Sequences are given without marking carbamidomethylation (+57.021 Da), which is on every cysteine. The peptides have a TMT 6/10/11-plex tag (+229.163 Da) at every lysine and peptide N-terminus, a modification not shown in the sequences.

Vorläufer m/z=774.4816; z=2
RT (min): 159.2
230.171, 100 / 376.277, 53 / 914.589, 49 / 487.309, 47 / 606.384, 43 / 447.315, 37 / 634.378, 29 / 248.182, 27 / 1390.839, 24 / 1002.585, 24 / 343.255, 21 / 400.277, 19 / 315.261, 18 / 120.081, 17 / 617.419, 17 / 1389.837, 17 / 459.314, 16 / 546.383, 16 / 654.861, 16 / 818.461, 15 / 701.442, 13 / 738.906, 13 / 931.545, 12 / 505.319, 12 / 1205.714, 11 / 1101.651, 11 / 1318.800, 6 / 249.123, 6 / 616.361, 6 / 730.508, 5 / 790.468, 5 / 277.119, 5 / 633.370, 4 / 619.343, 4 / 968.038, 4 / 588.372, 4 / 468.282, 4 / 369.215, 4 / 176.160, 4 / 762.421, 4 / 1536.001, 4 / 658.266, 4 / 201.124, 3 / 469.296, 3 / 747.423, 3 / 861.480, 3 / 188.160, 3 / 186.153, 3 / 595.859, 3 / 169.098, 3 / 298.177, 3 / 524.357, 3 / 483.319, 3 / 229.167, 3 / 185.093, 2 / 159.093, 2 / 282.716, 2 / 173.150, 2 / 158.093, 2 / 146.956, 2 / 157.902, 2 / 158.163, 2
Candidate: LGSFPSLAVAK
Conf.: very high
Modifications: only the fixed ones; Elemental formula: C67[13C]8H124N14[15N]2O18; Calculated monoisotopic mass: 1546.9489 Da; Mass error: -0.1 ppm; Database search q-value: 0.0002; Protein: Transmembrane protease serine 4 (TMPRSS4, Q9NRS4); Organism: Homo sapiens
Fragment annotation: immonium F (120.081) | PS internal (185.093) | SL internal (201.124) | tag ion (230.171) | PSL internal (298.177) | a1+ (315.261) | b1+ (343.255) | PSLA internal (369.215) | y1+ (376.277) | b2+ (400.277) | y2+ (447.315) | a3+ (459.314) | PSLAV internal (468.282) | b3-H2O+ (469.296) | b3+ (487.309) | y3+ (546.383) | a4+ (606.384) | b4-H2O+ (616.361) | y4+ (617.419) | b4+ (634.378) | y5+ (730.508) | a6+ (790.468) | b6+ (818.461) | y7+ (914.589) | b7+ (931.545) | b8+ (1002.585) | b9+ (1101.651) | y10+ (1205.714)

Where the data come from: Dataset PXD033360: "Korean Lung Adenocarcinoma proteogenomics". Taxonomy: Homo sapiens. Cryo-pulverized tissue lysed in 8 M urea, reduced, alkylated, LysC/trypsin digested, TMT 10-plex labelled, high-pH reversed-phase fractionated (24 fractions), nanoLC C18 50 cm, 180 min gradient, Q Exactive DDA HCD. The sample was digested using trypsin. Mass spectrometer Q Exactive, fragmentation HCD.